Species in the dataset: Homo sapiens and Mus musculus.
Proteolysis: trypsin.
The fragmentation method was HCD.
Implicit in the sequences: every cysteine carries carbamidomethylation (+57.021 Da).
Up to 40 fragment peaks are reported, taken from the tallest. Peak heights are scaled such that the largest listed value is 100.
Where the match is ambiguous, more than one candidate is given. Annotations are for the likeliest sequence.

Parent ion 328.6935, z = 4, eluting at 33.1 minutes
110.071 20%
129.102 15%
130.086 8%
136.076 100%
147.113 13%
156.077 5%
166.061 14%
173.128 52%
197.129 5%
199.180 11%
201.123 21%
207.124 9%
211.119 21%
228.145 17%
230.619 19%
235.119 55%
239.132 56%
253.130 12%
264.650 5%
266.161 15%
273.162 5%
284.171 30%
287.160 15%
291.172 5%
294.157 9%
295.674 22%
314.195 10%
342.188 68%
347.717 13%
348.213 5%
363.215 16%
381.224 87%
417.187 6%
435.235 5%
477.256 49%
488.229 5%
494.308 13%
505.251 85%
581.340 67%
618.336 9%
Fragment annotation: {"y1 +K": 147.113, "y2 +H": 284.171, "y3 +P": 381.224, "y4 +L": 494.308, "y5 +S": 581.340, "y5 2+": 291.172, "y6 2+ +L": 347.717, "b2 +AR": 228.145, "b3 +N": 342.188, "b4 +Y": 505.251, "b4 2+": 253.130, "b5 +L": 618.336, "y1-H2O": 129.102, "y1-NH3": 130.086, "y2-H2O": 266.161, "y3-H2O": 363.215, "b2-NH3": 211.119, "b4-NH3": 488.229, "a3": 314.195, "a4": 477.256, "internal LS-CO": 173.128, "internal LS": 201.123, "internal PH-CO": 207.124, "internal PH": 235.119, "internal SLPH": 435.235, "imm(H)": 110.071, "imm(Y)": 136.076}
Best match: ARNYLLSLPHK
Chance of being right: 99%
Mods: none
Elemental formula: C60H98N18O15
Calculated mass: 1310.7459 Da
Mass error: -0.8 ppm
Explained intensity: 82%
Bonds covered: 9 of 10
Measured neutral mass: 1310.745 Da
Order not fixed by the main ion series: A1-R2